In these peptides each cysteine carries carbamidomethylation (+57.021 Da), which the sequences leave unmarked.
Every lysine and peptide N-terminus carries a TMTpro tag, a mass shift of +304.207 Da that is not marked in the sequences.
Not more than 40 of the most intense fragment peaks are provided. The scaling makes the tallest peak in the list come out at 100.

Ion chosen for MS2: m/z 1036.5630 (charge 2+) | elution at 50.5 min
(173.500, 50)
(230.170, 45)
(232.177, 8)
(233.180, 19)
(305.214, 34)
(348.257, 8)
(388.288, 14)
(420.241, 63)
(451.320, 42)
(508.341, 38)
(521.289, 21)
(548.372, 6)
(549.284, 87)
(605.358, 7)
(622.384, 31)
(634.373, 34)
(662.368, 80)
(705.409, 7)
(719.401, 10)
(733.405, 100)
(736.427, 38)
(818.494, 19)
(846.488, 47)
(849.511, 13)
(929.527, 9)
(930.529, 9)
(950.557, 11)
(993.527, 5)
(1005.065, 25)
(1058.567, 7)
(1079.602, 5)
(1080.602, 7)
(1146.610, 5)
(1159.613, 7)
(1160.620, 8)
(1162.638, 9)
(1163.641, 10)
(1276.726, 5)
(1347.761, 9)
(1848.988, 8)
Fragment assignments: 451.320 y1 +K, 508.341 y2 +G, 622.384 y3 +N, 736.427 y4 +N, 849.511 y5 +I, 950.557 y6 +T, 1079.602 y7 +E, 420.241 b1 +D, 549.284 b2 +E, 662.368 b3 +I, 733.405 b4 +A, 846.488 b5 +I, 993.527 b6 +M(ox), 605.358 y3-NH3, 719.401 y4-NH3, 1162.638 y8-CH4SO, 929.527 b6-CH4SO, 1058.567 b7-CH4SO, 1159.613 b8-CH4SO, 521.289 a2, 634.373 a3, 705.409 a4, 818.494 a5, 305.214 tag ion, 930.529 b6-CH4SO isotope, 1160.620 b8-CH4SO isotope, 1163.641 y8-CH4SO isotope
Best candidate: DEIAIM(ox)ETINNGK (0.99)
Modifications: oxidation on M6 | Formula: C76[13C]14H152N18[15N]4O30S | Calculated mass: 2071.1117 Da | Intensity explained: 78% | From protein: 4-trimethylaminobutyraldehyde dehydrogenase (Aldh9a1, Q9JLJ3) | Position in protein: 89-101 | Residues the ladder does not order: none

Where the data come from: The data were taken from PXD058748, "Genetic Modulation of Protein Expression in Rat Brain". The sample derives from Rattus norvegicus. Conditions of this sample: material: whole brain. Enzyme used for proteolysis: trypsin. For these measurements the instrument was Orbitrap Fusion and fragmentation was done by HCD.